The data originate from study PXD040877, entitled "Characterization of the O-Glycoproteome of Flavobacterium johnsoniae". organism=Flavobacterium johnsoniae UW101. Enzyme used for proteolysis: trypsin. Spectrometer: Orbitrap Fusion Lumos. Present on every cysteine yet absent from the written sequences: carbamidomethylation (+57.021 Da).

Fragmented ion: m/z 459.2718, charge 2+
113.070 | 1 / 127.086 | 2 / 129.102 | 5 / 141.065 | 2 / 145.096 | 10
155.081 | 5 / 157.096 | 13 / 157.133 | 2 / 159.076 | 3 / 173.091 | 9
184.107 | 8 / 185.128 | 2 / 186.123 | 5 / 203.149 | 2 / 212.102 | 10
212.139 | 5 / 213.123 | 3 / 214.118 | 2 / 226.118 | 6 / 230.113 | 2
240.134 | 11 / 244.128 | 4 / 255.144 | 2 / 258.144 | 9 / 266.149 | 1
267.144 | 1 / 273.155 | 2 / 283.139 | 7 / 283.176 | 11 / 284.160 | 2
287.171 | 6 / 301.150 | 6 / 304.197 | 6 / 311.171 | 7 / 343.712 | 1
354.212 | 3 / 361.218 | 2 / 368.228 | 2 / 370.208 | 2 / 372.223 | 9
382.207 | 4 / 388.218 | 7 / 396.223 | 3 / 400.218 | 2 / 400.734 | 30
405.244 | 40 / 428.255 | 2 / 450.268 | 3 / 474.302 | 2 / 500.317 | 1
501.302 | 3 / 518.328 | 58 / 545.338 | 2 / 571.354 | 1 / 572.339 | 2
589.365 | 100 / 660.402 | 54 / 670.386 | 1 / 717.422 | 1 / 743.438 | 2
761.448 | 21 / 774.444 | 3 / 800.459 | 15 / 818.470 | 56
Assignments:
m/z 203.149: y1
m/z 304.197: y2
m/z 405.244: y3
m/z 518.328: y4
m/z 589.365: y5
m/z 660.402: y6
m/z 761.448: y7
m/z 818.470: y8
m/z 157.096: b2
m/z 258.144: b3
m/z 400.218: b5
m/z 186.123: y1-NH3
m/z 287.171: y2-NH3
m/z 388.218: y3-NH3
m/z 500.317: y4-H2O
m/z 501.302: y4-NH3
m/z 571.354: y5-H2O
m/z 572.339: y5-NH3
m/z 743.438: y7-H2O
m/z 372.223: y7-H2O++
m/z 800.459: y8-H2O
m/z 400.734: y8-H2O++
m/z 240.134: b3-H2O
m/z 311.171: b4-H2O
m/z 382.207: b5-H2O
m/z 129.102: a2
m/z 450.268: parent-H2O++
m/z 141.065: internal-GT-H2O
m/z 145.096: internal-TA-CO
m/z 155.081: internal-TA-H2O
m/z 157.133: internal-AI-CO
m/z 159.076: internal-GT
m/z 173.091: internal-TA
m/z 185.128: internal-AI
m/z 212.102: internal-GTA-H2O
m/z 226.118: internal-TAA-H2O
m/z 230.113: internal-GTA
m/z 244.128: internal-TAA
m/z 301.150: internal-GTAA
Shortlist:
1) VGTAAITTR(me2) - 90%
Chemical formula: C39H72N12O13
Calculated monoisotopic mass: 916.5342 Da
Precursor error: -5.6 ppm
Source protein: Serine hydroxymethyltransferase (glyA, A5FEF4)
Residues: 370-378
Taxon: Flavobacterium johnsoniae
Observed mass: 916.529 Da